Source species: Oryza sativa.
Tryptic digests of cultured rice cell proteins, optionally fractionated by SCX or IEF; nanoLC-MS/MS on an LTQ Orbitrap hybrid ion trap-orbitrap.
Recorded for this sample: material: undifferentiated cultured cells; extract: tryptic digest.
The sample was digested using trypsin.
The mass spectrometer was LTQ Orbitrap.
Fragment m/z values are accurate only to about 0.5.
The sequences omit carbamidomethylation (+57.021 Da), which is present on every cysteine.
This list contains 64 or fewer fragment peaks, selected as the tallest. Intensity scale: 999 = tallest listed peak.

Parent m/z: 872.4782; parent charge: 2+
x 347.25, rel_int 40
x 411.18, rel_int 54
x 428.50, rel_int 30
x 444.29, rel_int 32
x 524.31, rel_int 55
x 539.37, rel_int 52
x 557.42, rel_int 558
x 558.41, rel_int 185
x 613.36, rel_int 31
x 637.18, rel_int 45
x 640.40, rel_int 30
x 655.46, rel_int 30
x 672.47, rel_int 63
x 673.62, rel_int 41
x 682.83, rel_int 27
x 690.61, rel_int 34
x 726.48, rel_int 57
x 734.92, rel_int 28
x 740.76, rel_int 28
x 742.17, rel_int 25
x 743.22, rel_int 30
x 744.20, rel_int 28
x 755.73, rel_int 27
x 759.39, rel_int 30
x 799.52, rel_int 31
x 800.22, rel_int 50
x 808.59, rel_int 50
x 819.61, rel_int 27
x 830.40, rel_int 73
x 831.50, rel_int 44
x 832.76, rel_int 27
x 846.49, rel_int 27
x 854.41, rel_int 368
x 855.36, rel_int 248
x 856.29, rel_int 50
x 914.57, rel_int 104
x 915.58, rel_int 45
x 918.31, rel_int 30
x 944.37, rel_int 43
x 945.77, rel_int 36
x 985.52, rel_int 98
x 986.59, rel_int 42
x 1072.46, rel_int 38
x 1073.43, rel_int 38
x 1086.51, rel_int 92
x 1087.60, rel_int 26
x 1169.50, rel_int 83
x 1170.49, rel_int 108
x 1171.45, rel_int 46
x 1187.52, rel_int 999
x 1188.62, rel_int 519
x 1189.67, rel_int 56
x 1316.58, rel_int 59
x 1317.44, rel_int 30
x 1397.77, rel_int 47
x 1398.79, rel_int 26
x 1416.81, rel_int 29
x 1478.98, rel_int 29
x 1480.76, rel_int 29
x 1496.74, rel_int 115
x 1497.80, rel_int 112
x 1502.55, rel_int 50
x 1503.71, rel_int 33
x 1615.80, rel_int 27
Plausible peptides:
1. KLSVETTANQDPLVTK - 99%
Modifications: none
Elemental formula: C75H130N20O27
Calculated monoisotopic mass: 1742.9414 Da
Error: +0.2 ppm
Intensity explained: 63%
Backbone bonds with an ion: 10 of 15
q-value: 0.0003
Protein match: Superoxide dismutase [Mn], mitochondrial (SODA, Q43008)
Protein's organism: Oryza sativa
Measured neutral mass: 1742.942 Da
Assigned peaks:
1187.52 y11
557.42 y5 or b5
1188.62 y11+i
1496.74 b14
1497.80 b14+i
1170.49 b11-17 or y11-17
914.57 y8
985.52 y9
1086.51 y10
1169.50 b11-18 or y11-18
830.40 b8
672.47 y6
1316.58 y12
411.18 b4-17
808.59 y15^2
915.58 y8+i
831.50 b8+i
944.37 b9
986.59 y9+i
347.25 y3
1072.46 b10
640.40 b6-18
1317.44 y12+i
759.39 b7
1615.80 y15
1087.60 y10+i